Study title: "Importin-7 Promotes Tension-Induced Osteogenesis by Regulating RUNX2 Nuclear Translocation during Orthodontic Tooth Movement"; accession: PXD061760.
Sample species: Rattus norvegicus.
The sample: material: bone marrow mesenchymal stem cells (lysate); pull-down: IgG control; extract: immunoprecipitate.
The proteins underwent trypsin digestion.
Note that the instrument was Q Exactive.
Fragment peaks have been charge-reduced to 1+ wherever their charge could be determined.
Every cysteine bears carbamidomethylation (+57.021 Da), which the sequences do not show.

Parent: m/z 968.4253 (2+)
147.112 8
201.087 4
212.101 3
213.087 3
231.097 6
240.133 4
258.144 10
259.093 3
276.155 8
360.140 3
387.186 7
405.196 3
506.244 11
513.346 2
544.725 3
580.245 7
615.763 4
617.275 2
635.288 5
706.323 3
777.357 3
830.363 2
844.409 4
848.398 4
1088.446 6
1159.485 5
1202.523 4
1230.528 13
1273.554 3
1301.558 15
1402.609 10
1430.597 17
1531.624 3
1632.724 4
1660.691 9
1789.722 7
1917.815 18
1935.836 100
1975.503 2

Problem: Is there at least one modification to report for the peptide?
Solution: No modifications to list.

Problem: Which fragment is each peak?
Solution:
147.112,y1 +K
276.155,y2 +E
405.196,y3 +E
506.244,y4 +T
635.288,y5 +E
706.323,y6 +A
777.357,y7 +A
848.398,y8 +A
830.363,b8
1088.446,b10 +EE
544.725,b10^2+
1159.485,b11 +A
580.245,b11^2+
1230.528,b12 +A
615.763,b12^2+
1301.558,b13 +A
1430.597,b14 +E
1660.691,b16 +TE
1789.722,b17 +E
258.144,y2-H2O
387.186,y3-H2O
617.275,y5-H2O
212.101,b3-H2O
1202.523,a12
1273.554,a13
1402.609,a14
1935.836,parent
201.087,int AE
213.087,int ET-H2O
231.097,int ET
259.093,int EE
360.140,int ETE

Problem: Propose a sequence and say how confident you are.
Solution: ASAEGREEEEAAAETEEK (confidence 99%)

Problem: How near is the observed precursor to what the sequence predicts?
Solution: The deviation from the calculated m/z of 968.4243 is +1.0 ppm.

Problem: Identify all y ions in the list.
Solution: y1, y2, y3, y4, y5, y6, y7 and y8.

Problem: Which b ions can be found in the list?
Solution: b8, b10, b11, b12, b13, b14, b16 and b17.

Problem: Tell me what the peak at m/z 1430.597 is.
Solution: m/z 1430.597, ion b14, the first 14 residues (ASAEGREEEEAAAE), charge 1+.